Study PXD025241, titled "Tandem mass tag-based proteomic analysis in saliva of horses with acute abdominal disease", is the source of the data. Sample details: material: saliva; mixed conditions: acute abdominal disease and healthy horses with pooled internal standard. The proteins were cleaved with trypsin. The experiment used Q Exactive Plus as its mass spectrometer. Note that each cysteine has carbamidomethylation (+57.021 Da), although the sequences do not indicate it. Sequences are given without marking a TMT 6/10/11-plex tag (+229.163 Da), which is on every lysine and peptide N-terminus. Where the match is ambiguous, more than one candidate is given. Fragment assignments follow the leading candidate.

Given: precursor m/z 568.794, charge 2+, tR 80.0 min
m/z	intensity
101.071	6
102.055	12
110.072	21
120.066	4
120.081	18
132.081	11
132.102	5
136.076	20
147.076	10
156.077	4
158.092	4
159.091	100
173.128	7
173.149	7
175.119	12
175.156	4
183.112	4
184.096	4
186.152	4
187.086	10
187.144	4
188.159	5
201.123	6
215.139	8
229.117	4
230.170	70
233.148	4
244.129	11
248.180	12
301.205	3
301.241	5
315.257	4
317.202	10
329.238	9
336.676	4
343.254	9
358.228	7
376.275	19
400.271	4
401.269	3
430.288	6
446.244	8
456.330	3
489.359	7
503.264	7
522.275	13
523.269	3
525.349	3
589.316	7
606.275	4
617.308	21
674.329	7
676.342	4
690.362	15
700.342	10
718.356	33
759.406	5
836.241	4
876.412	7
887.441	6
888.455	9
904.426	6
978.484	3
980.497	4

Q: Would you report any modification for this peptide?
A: No, nothing to report.

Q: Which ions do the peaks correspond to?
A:
120.066,y1 +T
233.148,y2 +L
317.202,b1 +S
446.244,b2 +E
503.264,b3 +G
617.308,b4 +N
718.356,b5 +T
904.426,b6 +W
102.055,y1-H2O
215.139,y2-H2O
700.342,b5-H2O
589.316,a4
690.362,a5
159.091,immonium W
230.170,tag ion

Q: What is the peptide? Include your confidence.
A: SEGNTWLT (prob. 0.99)

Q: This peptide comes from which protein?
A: Alpha-2-macroglobulin (A2M, Q7SIH1, Bos taurus), residues 1072 to 1079 (shared; other genes: 1).

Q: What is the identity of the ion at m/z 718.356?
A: m/z 718.356 is b5: the first 5 residues (SEGNT), charge 1+.